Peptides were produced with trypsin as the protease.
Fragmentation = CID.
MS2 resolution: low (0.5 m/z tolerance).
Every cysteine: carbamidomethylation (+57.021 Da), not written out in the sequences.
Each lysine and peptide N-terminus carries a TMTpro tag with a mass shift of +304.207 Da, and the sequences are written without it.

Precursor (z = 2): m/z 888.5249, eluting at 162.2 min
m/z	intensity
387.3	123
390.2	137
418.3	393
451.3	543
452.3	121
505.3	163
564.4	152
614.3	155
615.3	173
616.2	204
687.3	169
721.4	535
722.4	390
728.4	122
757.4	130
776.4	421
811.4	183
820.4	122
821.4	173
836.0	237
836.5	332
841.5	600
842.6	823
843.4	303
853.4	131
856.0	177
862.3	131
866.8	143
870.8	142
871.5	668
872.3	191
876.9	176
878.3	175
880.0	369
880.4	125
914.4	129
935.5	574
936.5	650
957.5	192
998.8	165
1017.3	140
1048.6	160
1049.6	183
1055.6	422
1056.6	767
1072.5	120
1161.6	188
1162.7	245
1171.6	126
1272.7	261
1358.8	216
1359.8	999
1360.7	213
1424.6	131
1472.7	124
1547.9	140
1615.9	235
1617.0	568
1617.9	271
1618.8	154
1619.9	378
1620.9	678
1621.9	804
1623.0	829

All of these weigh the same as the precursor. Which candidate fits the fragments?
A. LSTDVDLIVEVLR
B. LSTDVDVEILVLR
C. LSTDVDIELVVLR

A, sequence LSTDVDLIVEVLR. The b and y ion matches total 13 for A, 9 for B and 11 for C.

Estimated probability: 0.99
Labelled peaks:
ion	m/z
y3	387.3
y5	615.3
y6	728.4
y7	841.5
y9	1055.6
y12	1358.8
b1	418.3
b2	505.3
b4	721.4
b5	820.4
b6	935.5
b7	1048.6
b8	1161.6
a1	390.2
parent-H2O²⁺	880.0